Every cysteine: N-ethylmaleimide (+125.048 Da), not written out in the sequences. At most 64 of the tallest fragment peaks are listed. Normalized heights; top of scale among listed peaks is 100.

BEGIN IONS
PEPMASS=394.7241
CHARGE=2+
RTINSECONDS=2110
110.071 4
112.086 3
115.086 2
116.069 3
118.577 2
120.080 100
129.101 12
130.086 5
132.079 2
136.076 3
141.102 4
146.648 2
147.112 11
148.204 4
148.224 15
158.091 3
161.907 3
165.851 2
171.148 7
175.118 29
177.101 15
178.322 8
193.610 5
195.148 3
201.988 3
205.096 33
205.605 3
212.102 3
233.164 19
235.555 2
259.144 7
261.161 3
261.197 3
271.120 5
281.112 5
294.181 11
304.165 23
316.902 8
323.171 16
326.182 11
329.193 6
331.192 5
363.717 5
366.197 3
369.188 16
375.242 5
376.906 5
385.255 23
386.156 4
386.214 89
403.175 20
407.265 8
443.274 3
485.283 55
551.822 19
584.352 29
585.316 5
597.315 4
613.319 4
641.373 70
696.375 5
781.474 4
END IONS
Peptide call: FGVVPNR
Est. probability: 98%
Elemental formula: C36H57N11O9 | Calculated monoisotopic mass: 787.4341 Da | Explained intensity: 59% | Bond coverage: 5 of 6 | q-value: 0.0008 | Observed mass: 787.434 Da | Stretches of unproven order: P5-N6
Fragment matches: y(1) (175.118) | y(3) (386.214) | y(4) (485.283) | y(5) (584.352) | y(6) (641.373) | b(2) (205.096) | b(3) (304.165) | y(1)-NH3 (158.091) | y(3)-NH3 (369.188) | a(2) (177.101) | PN internal (212.102) | imm R-NH3 (112.086) | imm F (120.080)

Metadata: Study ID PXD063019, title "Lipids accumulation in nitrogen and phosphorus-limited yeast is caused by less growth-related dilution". The study's record names Yarrowia lipolytica and Rhodotorula toruloides. Experimental condition: strain: IFO0880; material: cells; method: label-free data-dependent acquisition, Orbitrap Fusion Lumos. The proteins underwent trypsin digestion. The technique used to fragment the peptides was HCD.